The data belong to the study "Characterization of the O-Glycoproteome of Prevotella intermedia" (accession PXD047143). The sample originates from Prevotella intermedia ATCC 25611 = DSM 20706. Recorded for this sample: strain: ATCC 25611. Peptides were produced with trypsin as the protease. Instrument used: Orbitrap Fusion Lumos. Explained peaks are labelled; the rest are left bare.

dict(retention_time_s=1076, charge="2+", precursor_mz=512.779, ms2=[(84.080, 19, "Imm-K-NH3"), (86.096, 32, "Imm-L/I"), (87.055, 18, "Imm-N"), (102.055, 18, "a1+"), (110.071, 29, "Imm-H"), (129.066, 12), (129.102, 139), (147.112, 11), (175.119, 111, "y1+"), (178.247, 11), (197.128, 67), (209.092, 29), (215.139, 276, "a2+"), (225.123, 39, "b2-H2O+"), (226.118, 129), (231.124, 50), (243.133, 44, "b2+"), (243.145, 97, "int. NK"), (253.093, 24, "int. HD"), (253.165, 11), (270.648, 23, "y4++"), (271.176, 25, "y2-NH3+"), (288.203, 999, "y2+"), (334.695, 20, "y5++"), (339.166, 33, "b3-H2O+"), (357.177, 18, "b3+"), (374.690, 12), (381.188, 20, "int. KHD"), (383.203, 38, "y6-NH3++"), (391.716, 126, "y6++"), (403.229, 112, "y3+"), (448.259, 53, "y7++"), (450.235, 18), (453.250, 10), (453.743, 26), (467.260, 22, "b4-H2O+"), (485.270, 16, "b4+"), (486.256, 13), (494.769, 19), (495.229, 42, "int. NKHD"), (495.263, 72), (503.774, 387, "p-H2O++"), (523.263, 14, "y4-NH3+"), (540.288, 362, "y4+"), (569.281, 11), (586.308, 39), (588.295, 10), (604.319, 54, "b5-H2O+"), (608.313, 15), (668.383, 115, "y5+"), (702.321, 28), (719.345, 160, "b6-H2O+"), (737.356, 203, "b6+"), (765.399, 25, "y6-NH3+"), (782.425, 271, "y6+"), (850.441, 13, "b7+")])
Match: EINKHDIR
Estimated confidence: 99%
Other candidates: none found
Formula: C43H73N15O14 | Bond coverage: 7 of 7 | Neutral mass: 1023.543 Da